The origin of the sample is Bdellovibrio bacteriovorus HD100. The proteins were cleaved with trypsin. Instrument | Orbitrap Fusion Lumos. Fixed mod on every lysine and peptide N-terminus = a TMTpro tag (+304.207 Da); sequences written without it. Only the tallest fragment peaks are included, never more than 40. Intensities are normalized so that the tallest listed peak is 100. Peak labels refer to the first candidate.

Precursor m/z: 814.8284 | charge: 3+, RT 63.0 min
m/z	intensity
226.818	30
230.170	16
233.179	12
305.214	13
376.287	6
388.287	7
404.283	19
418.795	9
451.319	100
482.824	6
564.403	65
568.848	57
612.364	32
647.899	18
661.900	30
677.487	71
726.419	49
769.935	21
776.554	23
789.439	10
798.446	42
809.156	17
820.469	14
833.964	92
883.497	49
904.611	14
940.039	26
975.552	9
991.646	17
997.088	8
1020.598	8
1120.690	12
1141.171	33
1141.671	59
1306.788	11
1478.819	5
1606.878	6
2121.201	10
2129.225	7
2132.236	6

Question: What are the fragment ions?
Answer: 451.319 -> y1 +K; 564.403 -> y2 +I; 677.487 -> y3 +L; 776.554 -> y4 +V; 904.611 -> y6 +GA; 991.646 -> y7 +S; 1120.690 -> y8 +E; 1306.788 -> y10 +SV; 404.283 -> b1 +V; 418.795 -> b2^2 +K; 482.824 -> b3^2 +Q; 568.848 -> b5^2 +GD; 612.364 -> b6^2 +S; 661.900 -> b7^2 +V; 726.419 -> b8^2 +E; 769.935 -> b9^2 +S; 798.446 -> b10^2 +G; 833.964 -> b11^2 +A; 883.497 -> b12^2 +V; 940.039 -> b13^2 +L; 789.439 -> b10-18^2; 376.287 -> a1; 809.156 -> parent-17^3; 305.214 -> intact tag

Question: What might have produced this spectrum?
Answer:
1) VKQGDSVESGAVLIK (very high)